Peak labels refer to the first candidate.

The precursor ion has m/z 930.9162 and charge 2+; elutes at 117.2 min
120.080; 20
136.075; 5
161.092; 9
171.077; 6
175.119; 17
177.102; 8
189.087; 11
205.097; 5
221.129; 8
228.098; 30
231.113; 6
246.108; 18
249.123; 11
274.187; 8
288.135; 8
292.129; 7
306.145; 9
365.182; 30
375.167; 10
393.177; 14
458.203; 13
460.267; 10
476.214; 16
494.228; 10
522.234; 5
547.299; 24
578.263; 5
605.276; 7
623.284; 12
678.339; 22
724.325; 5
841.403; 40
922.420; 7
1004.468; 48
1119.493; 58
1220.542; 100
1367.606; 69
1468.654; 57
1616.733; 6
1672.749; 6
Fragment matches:
1220.542  y9
1367.606  y10
1119.493  y8
1468.654  y11
1004.468  y7
841.403  y6
228.098  b3-H2O
365.182  a4
547.299  y4
678.339  y5
120.080  Imm-F
246.108  b3
175.119  y1
476.214  b5-H2O
393.177  b4
623.284  b6-H2O
189.087  b2
249.123  internal FT
375.167  b4-H2O
494.228  b5
460.267  y3
306.145  internal GFT
161.092  a2
221.129  internal FT-CO
274.187  y2
288.135  internal GFT-H2O
177.102  internal GF-CO
292.129  internal SGF
171.077  b2-H2O
1672.749  y13
231.113  internal FT-H2O
136.075  Imm-Y
205.097  internal GF
724.325  b7-H2O
Putative peptide: TSGFTFTDYYMSWVR (99%)
Modified residues: none; Molecular formula: C87H117N19O25S; Precursor error: -0.6 ppm; Precursor neutral mass: 1859.818 Da; Specificity: one end was not made by the enzyme

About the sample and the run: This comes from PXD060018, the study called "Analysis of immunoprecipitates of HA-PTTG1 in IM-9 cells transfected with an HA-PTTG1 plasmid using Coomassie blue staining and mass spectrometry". Sampled organism(s): Homo sapiens. Recorded for this sample: strain: IM-9; material: cells; genotype: overexpression of HA-PTTG1; treatment: anti-HA immunoprecipitation (bait HA-PTTG1); extract: anti-HA agarose immunoprecipitate, SDS-PAGE gel bands. Proteins were digested with trypsin. The peptide ions were fragmented by HCD; the mass spectrometer was LTQ Orbitrap.